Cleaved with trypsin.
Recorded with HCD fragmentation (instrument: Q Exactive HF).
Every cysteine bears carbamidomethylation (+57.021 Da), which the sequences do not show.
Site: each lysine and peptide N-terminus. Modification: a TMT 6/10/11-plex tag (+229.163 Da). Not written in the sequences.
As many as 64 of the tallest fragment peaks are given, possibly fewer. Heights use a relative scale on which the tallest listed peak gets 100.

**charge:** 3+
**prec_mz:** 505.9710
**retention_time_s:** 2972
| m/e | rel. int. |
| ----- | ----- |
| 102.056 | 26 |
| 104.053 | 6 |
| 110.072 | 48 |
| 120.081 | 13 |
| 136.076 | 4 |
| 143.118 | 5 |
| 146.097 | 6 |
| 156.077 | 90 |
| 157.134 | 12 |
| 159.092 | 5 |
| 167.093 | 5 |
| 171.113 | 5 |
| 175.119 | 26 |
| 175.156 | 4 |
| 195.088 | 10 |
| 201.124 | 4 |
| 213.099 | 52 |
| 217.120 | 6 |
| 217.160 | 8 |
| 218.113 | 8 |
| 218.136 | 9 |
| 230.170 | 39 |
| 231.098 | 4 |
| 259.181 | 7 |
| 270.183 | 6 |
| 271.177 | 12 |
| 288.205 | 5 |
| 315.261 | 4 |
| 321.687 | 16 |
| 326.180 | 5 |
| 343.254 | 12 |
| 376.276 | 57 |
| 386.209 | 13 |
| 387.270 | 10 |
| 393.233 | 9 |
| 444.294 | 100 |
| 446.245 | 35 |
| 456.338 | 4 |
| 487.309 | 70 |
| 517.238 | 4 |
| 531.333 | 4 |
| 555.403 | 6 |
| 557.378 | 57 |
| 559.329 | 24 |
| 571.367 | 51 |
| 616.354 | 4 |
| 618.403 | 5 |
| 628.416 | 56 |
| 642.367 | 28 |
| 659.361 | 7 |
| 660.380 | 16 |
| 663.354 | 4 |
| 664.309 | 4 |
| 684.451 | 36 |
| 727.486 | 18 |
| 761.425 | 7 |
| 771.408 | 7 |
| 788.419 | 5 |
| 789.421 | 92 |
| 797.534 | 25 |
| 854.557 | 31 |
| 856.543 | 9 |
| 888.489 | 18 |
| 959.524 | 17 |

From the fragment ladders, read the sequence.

The 3+ precursor at m/z 505.9710 corresponds to a neutral mass of 1514.891 Da.

y ladder from the C-terminus, baseline water + proton = 19.018:
y1 175.119: +156.101 = R
y2 288.205: +113.086 = L/I
y3 387.270: +99.065 = V
y4 444.294: +57.024 = G
y5 557.378: +113.084 = L/I
y6 628.416: +71.038 = A
y7 727.486: +99.070 = V
From: last y ion; to: whole peptide (MH+); difference: 788.41 = a gap (residues unknown)

The b ladder begins at 1.007 (a proton) and is read from the N-terminus:
b2 446.245: +445.238 = perhaps D + T, or E + S, after taking off the terminal +229.16 (order unknown)
b3 559.329: +113.084 = L/I
b4 660.380: +101.051 = T
b5 789.421: +129.041 = E
b6 888.489: +99.068 = V
b7 959.524: +71.035 = A

Combined: [445.238 Da]LTEVALGVLR. These steps give only the mass of each gap. Each L may be isoleucine.

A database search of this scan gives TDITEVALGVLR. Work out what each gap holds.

Gap 445.238 -> [TMT6plex]-TD (445.238)
The whole peptide comes to 1514.887 Da, against 1514.891 measured.

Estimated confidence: near certain
Assignments:
- y1, 175.12
- y2, 288.21
- y3, 387.27
- y4, 444.29
- y5, 557.38
- y6, 628.42
- y7, 727.49
- b2, 446.25
- b3, 559.33
- b4, 660.38
- b5, 789.42
- b6, 888.49
- b7, 959.52
- y2-NH3, 271.18
- b4-H2O, 642.37
- b5-H2O, 771.41
- a3, 531.33
- a5, 761.43
- internal-VA-CO, 143.12
- internal-VA, 171.11
- internal-TE, 231.10
- internal-LGV, 270.18
- imm(E), 102.06
- tag ion, 230.17